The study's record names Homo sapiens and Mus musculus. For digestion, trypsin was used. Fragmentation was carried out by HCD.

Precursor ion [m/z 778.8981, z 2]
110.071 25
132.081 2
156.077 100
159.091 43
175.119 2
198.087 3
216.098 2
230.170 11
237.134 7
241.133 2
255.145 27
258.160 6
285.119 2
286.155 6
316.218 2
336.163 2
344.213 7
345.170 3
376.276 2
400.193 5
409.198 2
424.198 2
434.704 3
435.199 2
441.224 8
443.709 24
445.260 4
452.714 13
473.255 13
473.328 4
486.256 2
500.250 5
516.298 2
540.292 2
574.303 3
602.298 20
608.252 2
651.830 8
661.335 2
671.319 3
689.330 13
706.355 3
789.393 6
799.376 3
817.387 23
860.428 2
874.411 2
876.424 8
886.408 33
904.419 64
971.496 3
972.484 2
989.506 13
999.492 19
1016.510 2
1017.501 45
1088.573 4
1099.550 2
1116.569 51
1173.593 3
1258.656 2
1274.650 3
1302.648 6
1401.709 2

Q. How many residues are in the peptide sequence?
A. 11 residues long.

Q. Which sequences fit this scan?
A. [+229.1629]-NEESQSIVWVH - confident

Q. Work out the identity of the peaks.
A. 110.071 immonium H, 156.077 y1, 159.091 immonium W, 198.087 SQ-H2O internal, 216.098 SQ internal, 230.170 tag ion, 237.134 y2-H2O, 255.145 y2, 258.160 VW-CO internal, 286.155 VW internal, 316.218 a1, 344.213 b1, 441.224 y3, 445.260 a2, 473.255 b2, 540.292 y4, 574.303 a3, 602.298 b3, 661.335 a4, 671.319 b4-H2O, 689.330 b4, 789.393 a5, 799.376 b5-H2O, 817.387 b5, 876.424 a6, 886.408 b6-H2O, 904.419 b6, 989.506 a7, 999.492 b7-H2O, 1017.501 b7, 1088.573 a8, 1099.550 b8-NH3, 1116.569 b8, 1274.650 a9, 1302.648 b9, 1401.709 b10